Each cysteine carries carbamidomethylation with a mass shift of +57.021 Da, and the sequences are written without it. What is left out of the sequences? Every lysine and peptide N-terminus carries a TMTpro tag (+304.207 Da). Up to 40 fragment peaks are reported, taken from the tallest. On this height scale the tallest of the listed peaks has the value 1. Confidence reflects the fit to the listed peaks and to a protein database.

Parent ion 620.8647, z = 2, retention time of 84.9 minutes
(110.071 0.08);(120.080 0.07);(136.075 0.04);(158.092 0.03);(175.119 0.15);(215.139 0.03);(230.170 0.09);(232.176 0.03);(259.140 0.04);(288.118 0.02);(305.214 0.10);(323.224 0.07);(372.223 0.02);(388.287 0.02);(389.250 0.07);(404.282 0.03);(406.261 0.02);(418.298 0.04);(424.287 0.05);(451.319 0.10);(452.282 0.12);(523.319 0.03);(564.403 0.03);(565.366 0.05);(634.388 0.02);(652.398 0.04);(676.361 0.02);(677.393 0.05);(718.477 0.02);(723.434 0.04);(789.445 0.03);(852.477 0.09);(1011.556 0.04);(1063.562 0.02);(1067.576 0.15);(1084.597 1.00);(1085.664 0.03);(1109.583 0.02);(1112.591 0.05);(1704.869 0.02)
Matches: {"FLSAELTR": "99%"}
PTMs: only the fixed ones; Elemental formula: C50[13C]7H94N12[15N]2O16; Monoisotopic mass: 1239.7148 Da; Precursor error: +0.1 ppm; Explained intensity: 33%; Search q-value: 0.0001; Protein match: Transmembrane anterior posterior transformation protein 1 (Tapt1, Q4VBD2); Measured neutral mass: 1239.715 Da; Order not shown by the fragments: L6-T7
Matched peaks:
120.080 → F immonium
158.092 → y1-NH3
175.119 → y1
259.140 → y2-NH3
288.118 → internal SAE
305.214 → intact tag
372.223 → y3-NH3
389.250 → y3
424.287 → a1
452.282 → b1
565.366 → b2
634.388 → b3-H2O
652.398 → b3
676.361 → y6
723.434 → b4
789.445 → y7
852.477 → b5

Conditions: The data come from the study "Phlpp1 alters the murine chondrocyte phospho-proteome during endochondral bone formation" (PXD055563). The sample originates from Mus musculus. Recorded for this sample: material: chondrocytes; extract: total protein (unenriched); fraction: 12. Cleavage enzyme: trypsin. The experiment used Orbitrap Fusion Lumos as its mass spectrometer.